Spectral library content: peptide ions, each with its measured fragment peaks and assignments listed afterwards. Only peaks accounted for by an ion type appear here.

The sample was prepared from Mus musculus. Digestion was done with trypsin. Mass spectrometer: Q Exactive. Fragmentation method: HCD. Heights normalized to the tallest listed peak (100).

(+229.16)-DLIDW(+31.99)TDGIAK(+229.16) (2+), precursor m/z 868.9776
230.17	83	tag ion
345.20	100	b1
376.28	55	y1
430.29	28	a2
447.31	49	y2
458.28	58	b2
543.37	10	a3
560.40	6	y3
571.37	27	b3
617.42	72	y4
686.39	50	b4
732.45	8	y5
833.49	4	y6
876.47	4	a5
904.46	8	b5
1034.54	14	y7-17
1051.56	7	y7
1120.54	24	b7
1166.59	7	y8
1177.56	11	b8
1262.65	4	y9-17
1290.64	5	b9
Chance of being right: 0.90

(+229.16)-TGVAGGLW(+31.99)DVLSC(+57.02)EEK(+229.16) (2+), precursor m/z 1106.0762
230.17	100	tag ion
303.22	14	a1
331.22	25	b1
360.24	5	a2
376.28	48	y1
388.24	40	b2
459.31	43	a3
487.31	53	b3
505.32	21	y2
530.35	6	a4
558.35	26	b4
615.37	10	b5
634.36	10	y3
672.39	20	b6
757.48	8	a7
785.48	7	b7
794.39	8	y4
881.43	21	y5
994.51	12	y6
1003.54	4	b8
1093.58	11	y7
1097.57	7	precursor-17^2
1118.57	21	b9
1217.63	7	b10
1409.64	5	y9-17
Chance of being right: 0.90

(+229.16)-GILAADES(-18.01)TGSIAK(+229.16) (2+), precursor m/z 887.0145
230.17	100	tag ion
259.20	11	a1
287.19	59	b1
372.28	52	a2
376.28	52	y1
400.28	69	b2
447.31	38	y2
485.37	12	a3
513.36	55	b3
556.40	6	a4
560.40	7	y3
584.40	45	b4
647.43	5	y4
655.44	17	b5
704.45	8	y5
770.46	54	b6
805.50	7	y6
856.51	4	y7-18
857.50	14	y7-17
871.51	8	a7
874.52	39	y7
899.51	21	b7
968.53	6	b8
1003.56	9	y8
1118.59	4	y9
1189.63	4	y10
Chance of being right: 0.90